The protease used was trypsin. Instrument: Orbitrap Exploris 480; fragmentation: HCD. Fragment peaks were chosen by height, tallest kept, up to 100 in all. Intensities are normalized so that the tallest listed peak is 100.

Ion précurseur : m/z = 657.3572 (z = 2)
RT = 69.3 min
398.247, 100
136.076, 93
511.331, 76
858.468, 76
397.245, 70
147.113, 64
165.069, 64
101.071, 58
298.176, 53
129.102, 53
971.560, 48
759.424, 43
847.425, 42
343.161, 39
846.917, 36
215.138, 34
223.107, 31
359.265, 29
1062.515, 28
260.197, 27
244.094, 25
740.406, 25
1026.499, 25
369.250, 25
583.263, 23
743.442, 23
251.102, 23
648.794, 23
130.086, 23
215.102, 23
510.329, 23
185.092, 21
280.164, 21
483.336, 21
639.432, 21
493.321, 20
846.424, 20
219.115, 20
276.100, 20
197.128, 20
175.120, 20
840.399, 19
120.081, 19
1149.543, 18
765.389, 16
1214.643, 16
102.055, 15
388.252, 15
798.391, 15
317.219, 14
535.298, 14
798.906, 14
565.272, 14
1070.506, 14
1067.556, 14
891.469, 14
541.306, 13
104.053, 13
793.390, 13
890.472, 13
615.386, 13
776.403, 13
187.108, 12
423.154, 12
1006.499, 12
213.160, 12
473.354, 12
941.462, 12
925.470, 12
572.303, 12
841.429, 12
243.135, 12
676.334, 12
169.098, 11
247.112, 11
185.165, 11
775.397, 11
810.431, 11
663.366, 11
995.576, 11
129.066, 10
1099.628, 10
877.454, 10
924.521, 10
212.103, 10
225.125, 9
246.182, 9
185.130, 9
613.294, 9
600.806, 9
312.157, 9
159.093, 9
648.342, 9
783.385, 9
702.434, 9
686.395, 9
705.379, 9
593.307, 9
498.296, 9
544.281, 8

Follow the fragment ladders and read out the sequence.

The precursor's neutral mass is 1312.700 Da, given m/z 657.3572 and charge 2+.

The y ladder begins at 19.018 (water plus a proton) and is read from the C-terminus:
y1 147.113: +128.095 = K
y2 246.182: +99.069 = V
y3 317.219: +71.037 = A
y4 388.252: +71.033 = A
y6 615.386: +227.134 = perhaps A + R, or L/I + N, or Q + V (order unknown)
y7 743.442: +128.056 = Q
y8 858.468: +115.026 = D
y9 971.560: +113.092 = L/I
y10 1099.628: +128.068 = Q
y11 1214.643: +115.015 = D
Last y ion to whole peptide (MH+): 99.06 = V

b ions: N-terminus first, starting mass one proton (1.007):
b2 215.102: +214.095 = perhaps D + V (order unknown)
b3 343.161: +128.059 = Q

Sequence with mass gaps: VDQLDQ(227.134 Da)AAVK. Mass does not tell L from I, so L stands for either.

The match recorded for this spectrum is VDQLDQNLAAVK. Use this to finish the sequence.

227.134 = NL (calculated 227.127)
Its calculated mass is 1312.699 Da, and the precursor gives 1312.700.

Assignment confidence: very high
What each peak is: 101.071 = imm Q | 129.102 = y1-H2O | 130.086 = y1-NH3 | 147.113 = y1 | 187.108 = a2 | 215.102 = b2 | 246.182 = y2 | 317.219 = y3 | 343.161 = b3 | 388.252 = y4 | 541.306 = y10-H2O++ | 615.386 = y6 | 648.342 = parent-H2O++ | 743.442 = y7 | 841.429 = y8-NH3 | 858.468 = y8 | 971.560 = y9 | 1099.628 = y10 | 1214.643 = y11
Apparently also in the isolation window: YSGDMPVDTLSK/2 at m/z 656.81, with 251.102 = b2 | 423.154 = b4 | 759.424 = y7 | 890.472 = y8 | 1062.515 = y10 | 1149.543 = y11